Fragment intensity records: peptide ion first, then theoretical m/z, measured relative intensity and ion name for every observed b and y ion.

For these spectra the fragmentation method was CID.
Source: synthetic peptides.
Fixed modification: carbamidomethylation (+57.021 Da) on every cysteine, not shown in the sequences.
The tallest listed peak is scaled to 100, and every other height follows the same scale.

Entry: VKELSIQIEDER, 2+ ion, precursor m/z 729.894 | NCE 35
228.171	9	b2
304.162	64	y2
357.213	16	b3
395.190	1	y6^2+
419.188	13	y3
456.282	1	b8^2+
470.297	14	b4
495.249	1	y8^2+
548.231	25	y4
557.329	11	b5
578.316	1	b10^2+
616.312	3	y10^2+
661.315	33	y5
670.413	29	b6
680.359	39	y11^2+
789.374	61	y6
798.472	14	b7
902.458	45	y7
911.556	19	b8
989.490	100	y8
1040.599	13	b9
1102.574	59	y9
1155.626	98	b10
1231.616	92	y10
1284.668	9	b11
1359.711	1	y11

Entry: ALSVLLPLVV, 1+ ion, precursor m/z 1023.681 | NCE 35
330.239	1	y3
371.229	2	b4
427.292	35	y4
484.313	11	b5
540.376	8	y5
597.397	38	b6
653.460	7	y6
694.450	6	b7
752.528	7	y7
807.534	17	b8
839.560	2	y8
906.602	100	b9

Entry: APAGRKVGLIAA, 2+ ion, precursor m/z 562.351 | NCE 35
161.092	1	y2
169.097	3	b2
240.134	3	b3
274.176	2	y3
297.156	1	b4
336.226	1	y7^2+
340.714	2	b7^2+
369.224	1	b8^2+
387.260	1	y4
414.277	1	y8^2+
425.767	15	b9^2+
442.787	2	y9^2+
444.282	1	y5
453.257	3	b5
478.306	4	y10^2+
482.309	100	b10^2+
517.827	49	b11^2+
526.832	35	y11^2+
543.350	3	y6
581.352	6	b6
671.445	2	y7
680.420	14	b7
737.442	3	b8
827.546	1	y8
850.526	13	b9
884.568	4	y9
955.605	5	y10
963.610	3	b10
1034.647	1	b11
1052.657	1	y11

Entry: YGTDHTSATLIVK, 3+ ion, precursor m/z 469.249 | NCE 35
147.113	2	y1
180.136	1	y3^2+
221.092	9	b2
236.678	1	y4^2+
246.181	2	y2
287.202	3	y5^2+
287.616	3	b5^2+
322.140	2	b3
322.721	2	y6^2+
338.140	3	b6^2+
359.265	6	y3
366.237	1	y7^2+
381.656	1	b7^2+
416.761	8	y8^2+
417.175	8	b8^2+
437.167	3	b4
472.349	2	y4
485.290	3	y9^2+
524.241	1	b10^2+
542.803	6	y10^2+
573.397	9	y5
574.226	7	b5
580.783	2	b11^2+
593.327	54	y11^2+
621.838	100	y12^2+
630.317	1	b12^2+
644.434	11	y6
675.273	1	b6
731.466	11	y7
762.305	1	b7
832.514	3	y8
833.342	2	b8
934.390	1	b9
969.573	1	y9
1047.474	1	b10
1084.600	1	y10
1160.558	1	b11

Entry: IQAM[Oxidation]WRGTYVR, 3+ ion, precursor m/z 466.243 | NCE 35
175.119	2	y1
219.129	1	y3^2+
242.150	14	b2
274.187	1	y2
298.164	1	y5^2+
313.187	2	b3
376.214	1	y6^2+
401.705	1	b6^2+
430.216	1	b7^2+
437.251	2	y3
460.222	5	b4
469.254	1	y7^2+
480.740	1	b8^2+
538.298	1	y4
542.771	7	y8^2+
562.271	1	b9^2+
578.290	100	y9^2+
595.320	1	y5
642.319	48	y10^2+
646.302	1	b5
751.421	1	y6
802.403	1	b6
937.500	1	y7
1155.573	1	y9

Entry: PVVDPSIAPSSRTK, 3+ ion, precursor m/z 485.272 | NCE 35
147.113	1	y1
197.128	9	b2
246.150	1	y4^2+
248.160	1	y2
296.197	2	b3
338.193	38	y6^2+
373.711	16	y7^2+
404.262	1	y3
411.224	15	b4
430.253	1	y8^2+
473.769	2	y9^2+
491.294	1	y4
508.277	1	b5
522.296	39	y10^2+
578.326	8	y5
579.809	9	y11^2+
595.309	12	b6
603.828	1	b12^2+
629.344	100	y12^2+
654.351	1	b13^2+
675.378	46	y6
678.878	18	y13^2+
708.393	16	b7
746.416	7	y7
779.430	10	b8
859.500	1	y8
946.532	1	y9
1043.584	1	y10
1158.611	1	y11

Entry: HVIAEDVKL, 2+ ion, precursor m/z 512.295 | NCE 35
211.132	2	b4^2+
237.135	41	b2
260.197	17	y2
302.171	1	y5^2+
333.166	3	b6^2+
337.690	1	y6^2+
350.219	7	b3
359.265	77	y3
394.232	1	y7^2+
421.256	3	b4
446.748	25	b8^2+
474.292	4	y4
550.298	7	b5
603.335	2	y5
665.325	100	b6
674.372	12	y6
764.394	77	b7
787.456	70	y7
886.524	9	y8
892.489	5	b8

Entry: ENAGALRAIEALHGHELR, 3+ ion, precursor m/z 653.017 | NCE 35
209.126	1	y3^2+
244.093	2	b2
277.656	1	y4^2+
288.203	41	y2
306.167	3	y5^2+
315.130	2	b3
356.690	1	b7^2+
372.151	1	b4
374.696	28	y6^2+
392.209	1	b8^2+
417.246	3	y3
431.238	5	y7^2+
443.188	2	b5
448.751	2	b9^2+
466.757	24	y8^2+
513.272	4	b10^2+
531.278	4	y9^2+
548.791	7	b11^2+
554.305	17	y4
556.273	2	b6
587.820	3	y10^2+
605.333	2	b12^2+
611.326	73	y5
623.339	7	y11^2+
673.862	19	b13^2+
701.389	2	y12^2+
702.373	13	b14^2+
712.374	2	b7
748.385	49	y6
770.903	13	b15^2+
783.411	4	b8
793.450	3	y14^2+
821.960	24	y15^2+
835.424	100	b16^2+
857.479	26	y16^2+
861.469	7	y7
891.966	23	b17^2+
896.495	4	b9
914.500	2	y17^2+
932.506	7	y8
1025.537	14	b10
1061.549	5	y9
1096.575	12	b11
1174.633	1	y10
1209.659	26	b12
1245.670	1	y11
1346.718	2	b13
1403.739	1	b14
1540.798	1	b15

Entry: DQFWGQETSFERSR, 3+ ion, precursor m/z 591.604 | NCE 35
175.119	1	y1
244.093	19	b2
262.151	1	y2
274.151	1	y4^2+
391.161	10	b3
391.201	10	y6^2+
418.252	2	y3
441.725	3	y7^2+
506.246	5	y8^2+
547.295	4	y4
570.276	7	y9^2+
577.241	8	b4
598.786	20	y10^2+
634.262	1	b5
691.826	57	y11^2+
694.363	1	y5
756.331	3	b12^2+
762.321	1	b6
765.360	100	y12^2+
781.395	1	y6
799.847	1	b13^2+
829.390	1	y13^2+
882.443	1	y7
891.363	1	b7
992.411	1	b8
1079.443	1	b9
1139.544	1	y9